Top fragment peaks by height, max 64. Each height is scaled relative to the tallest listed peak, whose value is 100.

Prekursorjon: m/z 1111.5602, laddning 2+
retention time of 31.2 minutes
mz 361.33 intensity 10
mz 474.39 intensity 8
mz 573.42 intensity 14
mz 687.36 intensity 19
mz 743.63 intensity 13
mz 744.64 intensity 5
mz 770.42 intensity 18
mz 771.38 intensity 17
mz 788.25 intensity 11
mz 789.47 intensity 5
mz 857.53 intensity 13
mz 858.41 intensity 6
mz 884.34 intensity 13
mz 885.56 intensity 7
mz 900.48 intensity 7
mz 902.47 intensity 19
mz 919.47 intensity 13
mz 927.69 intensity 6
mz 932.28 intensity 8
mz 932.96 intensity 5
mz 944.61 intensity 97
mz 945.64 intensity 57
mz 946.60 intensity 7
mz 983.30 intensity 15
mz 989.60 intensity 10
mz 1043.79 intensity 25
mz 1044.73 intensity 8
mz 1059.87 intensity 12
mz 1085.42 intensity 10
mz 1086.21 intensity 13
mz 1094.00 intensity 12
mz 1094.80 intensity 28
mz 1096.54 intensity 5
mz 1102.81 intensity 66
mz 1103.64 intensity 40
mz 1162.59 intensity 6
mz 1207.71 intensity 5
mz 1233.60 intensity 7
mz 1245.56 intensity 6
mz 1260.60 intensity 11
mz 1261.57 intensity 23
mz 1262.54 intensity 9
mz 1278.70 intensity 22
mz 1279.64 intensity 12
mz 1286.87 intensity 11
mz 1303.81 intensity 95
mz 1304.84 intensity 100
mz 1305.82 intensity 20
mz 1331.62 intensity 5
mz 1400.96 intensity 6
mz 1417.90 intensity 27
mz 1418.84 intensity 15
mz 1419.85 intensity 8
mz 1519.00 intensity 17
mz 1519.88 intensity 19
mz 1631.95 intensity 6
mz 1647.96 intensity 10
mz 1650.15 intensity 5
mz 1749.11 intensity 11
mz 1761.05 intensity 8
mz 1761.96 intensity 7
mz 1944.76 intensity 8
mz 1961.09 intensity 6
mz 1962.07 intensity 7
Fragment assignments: 361.33 -> y3, 474.39 -> y4, 573.42 -> y5, 743.63 -> y7, 857.53 -> y8, 944.61 -> y9, 1043.79 -> y10, 1303.81 -> y12, 1417.90 -> y13, 1519.00 -> y14, 1761.05 -> y16, 983.30 -> y18++, 919.47 -> b8, 1278.70 -> b11, 1961.09 -> b18, 927.69 -> y9-NH3, 1286.87 -> y12-NH3, 1400.96 -> y13-NH3, 687.36 -> b6-NH3, 902.47 -> b8-NH3, 1162.59 -> b10-NH3, 1260.60 -> b11-H2O, 1261.57 -> b11-NH3, 1631.95 -> b15-H2O, 1102.81 -> parent-H2O++, 744.64 -> y7 isotope, 858.41 -> y8 isotope, 945.64 -> y9 isotope, 1044.73 -> y10 isotope, 1262.54 -> b11-NH3 isotope, 1279.64 -> b11 isotope, 1418.84 -> y13 isotope, 1761.96 -> y16 isotope, 1962.07 -> b18 isotope
Rank 1: QEGFNQTNPYVSNGIVIVSR
Estimated confidence: firm, 99%
Close rivals: -
Molecular formula: C97H152N28O32
Monoisotopic mass: 2221.1127 Da
Explained intensity: 61%
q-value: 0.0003

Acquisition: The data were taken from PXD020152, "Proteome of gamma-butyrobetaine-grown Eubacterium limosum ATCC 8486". Species: Eubacterium limosum. Conditions of this sample: strain: ATCC 8486; genome: CP019962.1; material: cells; treatment: gamma-butyrobetaine as growth substrate; dose: 50 mM; medium: defined anaerobic low salt medium. Cleaved with trypsin. Data were collected on Orbitrap Fusion. Expect fragment mass errors of up to 0.5 m/z.